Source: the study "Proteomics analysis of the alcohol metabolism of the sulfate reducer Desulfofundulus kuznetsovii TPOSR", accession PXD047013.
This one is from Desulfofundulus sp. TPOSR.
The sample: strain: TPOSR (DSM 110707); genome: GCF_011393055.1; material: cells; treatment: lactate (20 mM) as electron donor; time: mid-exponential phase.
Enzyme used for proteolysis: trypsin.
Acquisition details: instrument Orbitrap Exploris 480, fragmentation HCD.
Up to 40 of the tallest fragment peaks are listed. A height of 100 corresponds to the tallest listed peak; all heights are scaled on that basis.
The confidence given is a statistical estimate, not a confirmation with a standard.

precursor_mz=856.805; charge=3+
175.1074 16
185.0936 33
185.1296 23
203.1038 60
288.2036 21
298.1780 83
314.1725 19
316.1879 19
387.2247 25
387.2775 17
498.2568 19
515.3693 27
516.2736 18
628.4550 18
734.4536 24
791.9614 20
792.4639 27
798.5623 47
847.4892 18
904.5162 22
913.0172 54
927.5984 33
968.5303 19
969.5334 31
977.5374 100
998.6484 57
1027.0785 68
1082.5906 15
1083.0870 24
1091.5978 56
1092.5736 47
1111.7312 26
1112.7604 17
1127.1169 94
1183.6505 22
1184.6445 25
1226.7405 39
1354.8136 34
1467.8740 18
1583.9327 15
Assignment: TTIAEVENQDLQDLAEGLLKVIR, secure
Modified residues: none
Elemental formula: C111H190N30O39
Calculated mass: 2567.3806 Da
Explained intensity: 90%
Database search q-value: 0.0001
Observed mass: 2567.393 Da
Order taken from the database: N8-Q9, G17-L18, I22-R23
Fragment annotation: a2 = 175.1074 | b2-H2O = 185.0936 | internal-IA = 185.1296 | b2 = 203.1038 | y2 = 288.2036 | b3-H2O = 298.1780 | internal-IAE = 314.1725 | b3 = 316.1879 | b4 = 387.2247 | y3 = 387.2775 | b5-H2O = 498.2568 | y4 = 515.3693 | b5 = 516.2736 | y5 = 628.4550 | y13++ = 734.4536 | y14++ = 791.9614 | y14++ isotope = 792.4639 | y7 = 798.5623 | y15-NH3++ = 847.4892 | y16-NH3++ = 904.5162 | y16++ = 913.0172 | y8 = 927.5984 | y17-H2O++ = 968.5303 | y17++ = 977.5374 | y9 = 998.6484 | y18++ = 1027.0785 | y19-H2O++ = 1082.5906 | y19-NH3++ = 1083.0870 | y19++ = 1091.5978 | y10 = 1111.7312 | y20++ = 1127.1169 | y21++ = 1183.6505 | y11 = 1226.7405 | y12 = 1354.8136 | y13 = 1467.8740